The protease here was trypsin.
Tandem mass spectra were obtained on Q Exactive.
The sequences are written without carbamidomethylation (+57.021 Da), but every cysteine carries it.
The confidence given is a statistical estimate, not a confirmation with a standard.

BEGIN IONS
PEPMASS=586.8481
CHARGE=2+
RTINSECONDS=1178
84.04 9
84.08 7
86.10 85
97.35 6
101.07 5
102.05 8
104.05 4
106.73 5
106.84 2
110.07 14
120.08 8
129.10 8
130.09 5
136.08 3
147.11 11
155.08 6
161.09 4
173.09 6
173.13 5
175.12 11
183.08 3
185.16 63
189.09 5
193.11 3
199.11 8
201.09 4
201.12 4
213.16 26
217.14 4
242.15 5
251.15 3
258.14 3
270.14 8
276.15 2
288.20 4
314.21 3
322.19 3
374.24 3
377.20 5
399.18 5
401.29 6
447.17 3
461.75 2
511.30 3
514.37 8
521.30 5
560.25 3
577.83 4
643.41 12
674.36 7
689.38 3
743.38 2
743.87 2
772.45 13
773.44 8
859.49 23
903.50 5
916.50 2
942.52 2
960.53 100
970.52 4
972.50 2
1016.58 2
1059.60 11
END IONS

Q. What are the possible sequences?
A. IVTSEEIILR
Confidence in the match: 99%

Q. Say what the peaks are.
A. 84.04 is imm E-H2O, 86.10 is imm L/I, 102.05 is imm E, 161.09 is int. TS-CO, 173.13 is int. VT-CO, 175.12 is y1, 185.16 is a2, 189.09 is int. TS, 201.12 is int. VT, 213.16 is b2, 288.20 is y2, 314.21 is b3, 401.29 is y3, 447.17 is int. TSEE, 514.37 is y4, 521.30 is y9-H2O++, 643.41 is y5, 772.45 is y6, 859.49 is y7, 942.52 is y8-H2O, 960.53 is y8, 1059.60 is y9